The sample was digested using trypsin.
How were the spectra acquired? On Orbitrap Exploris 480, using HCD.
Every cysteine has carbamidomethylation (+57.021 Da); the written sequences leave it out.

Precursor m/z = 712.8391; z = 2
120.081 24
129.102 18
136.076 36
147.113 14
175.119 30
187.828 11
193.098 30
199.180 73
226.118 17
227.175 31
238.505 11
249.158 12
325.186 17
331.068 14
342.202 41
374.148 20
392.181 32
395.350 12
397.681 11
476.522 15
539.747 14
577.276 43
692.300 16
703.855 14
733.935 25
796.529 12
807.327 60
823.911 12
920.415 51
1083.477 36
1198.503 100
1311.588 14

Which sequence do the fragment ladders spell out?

Neutral precursor mass: 1423.664 Da, from m/z 712.8391 at charge 2+.

y ions: C-terminus first, starting mass water plus a proton (19.018):
y1 175.119: +156.101 = R
y 577.276: +402.157 = a stretch that the mass alone does not identify
y 692.300: +115.024 = D
y 807.327: +115.027 = a mass that would fit D
y 920.415: +113.088 = L/I
y 1083.477: +163.062 = Y
y 1198.503: +115.026 = D
y 1311.588: +113.085 = L/I
Mass difference, last y ion to MH+: 113.08 = L/I

Start at 1.007 (a proton) and follow the b series from the N-terminus:
b2 227.175: +226.168 = a mass that would fit L/I + L/I
b3 342.202: +115.027 = D

Together the steps give LLDYL[115.027]D[402.157]R, with each open stretch written as its mass. Each L may be isoleucine.

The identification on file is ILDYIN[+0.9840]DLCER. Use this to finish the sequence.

The gap of 115.027 is N[+0.9840], calculated 115.027.
The gap of 402.157 is LC[+57.0215]E, calculated 402.157.
The whole peptide comes to 1423.665 Da, against 1423.664 measured.

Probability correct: 99%
Fragment assignments: {"y1": 175.119, "y4": 577.276, "y5": 692.300, "y6": 807.327, "y7": 920.415, "y8": 1083.477, "y9": 1198.503, "y10": 1311.588, "b2": 227.175, "b3": 342.202, "a2": 199.180, "int. LDY": 392.181, "imm. Y": 136.076}